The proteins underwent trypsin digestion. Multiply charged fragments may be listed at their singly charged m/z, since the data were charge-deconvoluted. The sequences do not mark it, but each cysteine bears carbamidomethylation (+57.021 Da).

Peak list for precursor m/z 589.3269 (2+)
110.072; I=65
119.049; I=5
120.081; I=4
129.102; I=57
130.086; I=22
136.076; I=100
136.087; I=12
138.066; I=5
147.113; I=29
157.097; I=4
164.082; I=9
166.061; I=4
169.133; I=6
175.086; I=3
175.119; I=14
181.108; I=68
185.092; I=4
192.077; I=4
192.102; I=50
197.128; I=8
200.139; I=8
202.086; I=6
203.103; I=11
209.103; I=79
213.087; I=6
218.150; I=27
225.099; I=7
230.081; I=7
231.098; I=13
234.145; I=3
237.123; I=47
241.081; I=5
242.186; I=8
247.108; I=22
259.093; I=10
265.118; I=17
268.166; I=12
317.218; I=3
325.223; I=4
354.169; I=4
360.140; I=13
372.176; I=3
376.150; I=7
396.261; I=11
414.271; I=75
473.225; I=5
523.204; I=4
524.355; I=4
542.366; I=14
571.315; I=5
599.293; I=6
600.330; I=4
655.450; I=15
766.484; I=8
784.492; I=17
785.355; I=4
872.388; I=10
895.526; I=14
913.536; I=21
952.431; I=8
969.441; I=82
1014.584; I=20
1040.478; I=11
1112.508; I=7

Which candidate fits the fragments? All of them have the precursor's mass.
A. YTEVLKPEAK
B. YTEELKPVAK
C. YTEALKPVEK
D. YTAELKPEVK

B

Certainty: 99%
Marked peaks: 136.076: imm(Y), 414.271: y4, 129.102: y1-H2O, 237.123: a2, 147.113: y1, 218.150: y2, 247.108: b2-H2O, 130.086: y1-NH3, 913.536: y8, 1014.584: y9, 265.118: b2, 784.492: y7, 655.450: y6, 542.366: y5, 895.526: y8-H2O, 231.098: int. TE, 360.140: int. TEE, 268.166: int. PVA, 396.261: y4-H2O, 203.103: int. TE-CO, 259.093: int. EE, 197.128: int. PV, 242.186: int. LK, 200.139: y2-H2O, 766.484: y7-H2O, 376.150: b3-H2O, 169.133: int. PV-CO, 213.087: int. TE-H2O, 241.081: int. EE-H2O, 473.225: int. TEEL, 325.223: int. KPV, 523.204: b4, 372.176: int. EEL, 317.218: y3